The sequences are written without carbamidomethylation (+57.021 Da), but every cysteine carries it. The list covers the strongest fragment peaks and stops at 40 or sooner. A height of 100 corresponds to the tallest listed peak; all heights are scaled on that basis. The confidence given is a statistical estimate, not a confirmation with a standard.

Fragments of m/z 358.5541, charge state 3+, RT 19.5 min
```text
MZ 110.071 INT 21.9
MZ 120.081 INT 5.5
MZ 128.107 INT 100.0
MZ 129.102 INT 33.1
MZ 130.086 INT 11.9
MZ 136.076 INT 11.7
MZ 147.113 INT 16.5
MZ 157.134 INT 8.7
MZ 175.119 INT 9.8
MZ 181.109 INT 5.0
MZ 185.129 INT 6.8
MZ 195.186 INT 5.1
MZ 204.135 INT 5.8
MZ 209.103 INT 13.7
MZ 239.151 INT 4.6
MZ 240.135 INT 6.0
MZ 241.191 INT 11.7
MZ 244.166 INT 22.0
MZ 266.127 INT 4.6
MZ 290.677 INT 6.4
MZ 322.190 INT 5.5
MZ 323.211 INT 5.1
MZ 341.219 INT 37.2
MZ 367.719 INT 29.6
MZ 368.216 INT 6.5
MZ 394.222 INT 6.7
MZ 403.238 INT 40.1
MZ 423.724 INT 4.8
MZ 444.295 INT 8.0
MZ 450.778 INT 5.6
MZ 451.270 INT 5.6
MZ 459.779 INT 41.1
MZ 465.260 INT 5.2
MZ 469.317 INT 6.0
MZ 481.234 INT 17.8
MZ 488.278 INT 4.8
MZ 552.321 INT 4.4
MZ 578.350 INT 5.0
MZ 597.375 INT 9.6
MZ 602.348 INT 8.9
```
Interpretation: (+42.01)-LLAHQKPPK - 99%
Elemental formula: C50H84N14O12 | Mass error: +1.1 ppm | Bonds covered: 8 of 8 | Protein's organism: Homo sapiens | Precursor neutral mass: 1072.640 Da | Residues the ladder does not order: none
Matched peaks: 147.113 y1 | 244.166 y2 | 341.219 y3 | 469.317 y4 | 597.375 y5 | 367.719 y6^2 | 403.238 y7^2 | 459.779 y8^2 | 129.102 y1-18 | 130.086 y1-17 | 290.677 y5-17^2 | 451.270 y8-17^2 | 128.107 a1 | 241.191 a2 | 157.134 internal LA-28 | 181.109 internal AH-28 | 185.129 internal LA | 209.103 internal AH | 266.127 internal HQ | 322.190 internal LAH | 394.222 internal HQK | 465.260 internal AHQK | 110.071 imm H

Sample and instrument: Source species: Homo sapiens. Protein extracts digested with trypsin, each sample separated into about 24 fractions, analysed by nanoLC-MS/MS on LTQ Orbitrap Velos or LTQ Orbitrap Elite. The proteins underwent trypsin digestion. MS2 fragmentation method: HCD.